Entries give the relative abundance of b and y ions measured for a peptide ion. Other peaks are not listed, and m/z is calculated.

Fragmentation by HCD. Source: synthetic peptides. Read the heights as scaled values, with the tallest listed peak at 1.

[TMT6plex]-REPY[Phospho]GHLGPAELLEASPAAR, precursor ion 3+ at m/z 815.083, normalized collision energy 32
175.119=0.020 (y(1)+)
386.271=0.020 (b(1)+)
414.246=0.020 (y(4)+)
501.278=0.020 (y(5)+)
515.314=0.020 (b(2)+)
525.242=0.080 (b(6)++)
572.315=0.040 (y(6)+)
581.784=0.050 (b(7)++)
610.295=0.070 (b(8)++)
694.340=0.030 (b(10)++)
701.358=0.050 (y(7)+)
758.861=0.060 (b(11)++)
814.442=0.050 (y(8)+)
815.403=1.000 (b(12)++)
871.945=0.010 (b(13)++)
927.526=0.030 (y(9)+)
936.466=0.010 (b(14)++)
1049.477=0.010 (b(6)+)
1056.568=0.010 (y(10)+)
1224.658=0.020 (y(12)+)
1281.680=0.040 (y(13)+)

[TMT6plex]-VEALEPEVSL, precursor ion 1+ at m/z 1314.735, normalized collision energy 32
329.239=0.140 (b(1)+)
458.281=0.250 (b(2)+)
529.318=0.400 (b(3)+)
544.298=0.070 (y(5)+)
642.402=0.480 (b(4)+)
771.445=1.000 (b(5)+)
868.498=0.030 (b(6)+)
997.540=0.150 (b(7)+)
1096.609=0.090 (b(8)+)
1183.641=0.030 (b(9)+)

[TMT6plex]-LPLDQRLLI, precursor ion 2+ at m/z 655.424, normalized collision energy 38
132.102=0.010 (y(1)+)
245.186=0.030 (y(2)+)
343.254=0.790 (b(1)+)
440.307=0.020 (b(2)+)
476.793=0.150 (b(6)++)
484.300=0.020 (y(8)++)
514.371=0.020 (y(4)+)
533.335=0.060 (b(7)++)
553.391=0.110 (b(3)+)
589.877=0.060 (b(8)++)
642.430=1.000 (y(5)+)
668.418=0.710 (b(4)+)
757.457=0.040 (y(6)+)
796.477=0.030 (b(5)+)
870.541=0.020 (y(7)+)
967.594=0.700 (y(8)+)